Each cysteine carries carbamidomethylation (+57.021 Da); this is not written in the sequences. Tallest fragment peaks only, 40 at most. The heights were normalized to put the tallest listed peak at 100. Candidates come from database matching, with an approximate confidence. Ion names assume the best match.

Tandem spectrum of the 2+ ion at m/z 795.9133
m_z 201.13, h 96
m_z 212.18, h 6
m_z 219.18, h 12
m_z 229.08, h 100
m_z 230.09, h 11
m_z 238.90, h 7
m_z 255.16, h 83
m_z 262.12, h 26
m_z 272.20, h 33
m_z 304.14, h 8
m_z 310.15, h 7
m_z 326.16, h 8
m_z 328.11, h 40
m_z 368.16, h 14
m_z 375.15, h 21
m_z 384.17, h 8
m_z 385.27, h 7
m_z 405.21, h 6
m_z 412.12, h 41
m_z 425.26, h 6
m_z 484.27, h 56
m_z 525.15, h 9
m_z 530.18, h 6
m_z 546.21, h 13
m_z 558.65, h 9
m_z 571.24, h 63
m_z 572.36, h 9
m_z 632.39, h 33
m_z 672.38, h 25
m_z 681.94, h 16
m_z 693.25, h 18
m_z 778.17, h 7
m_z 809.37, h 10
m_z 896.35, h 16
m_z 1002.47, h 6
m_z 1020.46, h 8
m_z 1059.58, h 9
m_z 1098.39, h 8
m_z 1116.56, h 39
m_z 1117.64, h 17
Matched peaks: a2+ at 201.13; b2+ at 229.08; y2+ at 262.12; b3-H2O+ at 310.15; b3+ at 328.11; y3+ at 375.15; y7++ at 405.21; y9++ at 530.18; y5+ at 571.24; y5+ iso1 at 572.36; y11++ at 632.39; y6+ at 672.38; y12++ at 681.94; y7+ at 809.37; y8+ at 896.35; b9-H2O+ at 1002.47; b9+ at 1020.46; y9+ at 1059.58; y10+ at 1116.56; y10+ iso1 at 1117.64
Proposed peptides:
  DIVFGYSHTPVLDK, near certain, 99%
Modified residues: none
Formula: C74H111N17O22
Backbone bonds with an ion: 10 of 13
Organism: Bacillus subtilis
Precursor neutral mass: 1589.812 Da
Order not shown by the fragments: D1-I2, P10-V11, D13-K14

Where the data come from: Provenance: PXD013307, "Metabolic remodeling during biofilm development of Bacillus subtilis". The origin of the sample is Bacillus subtilis subsp. subtilis NCIB 3610 = ATCC 6051 = DSM 10. Recorded for this sample: strain: NCIB 3610; material: pellicle biofilm cells; time: 32 h. Digestion of the proteins employed trypsin. Ion dissociation was performed by HCD. Fragments were measured at unit resolution, so match them within 0.5 m/z.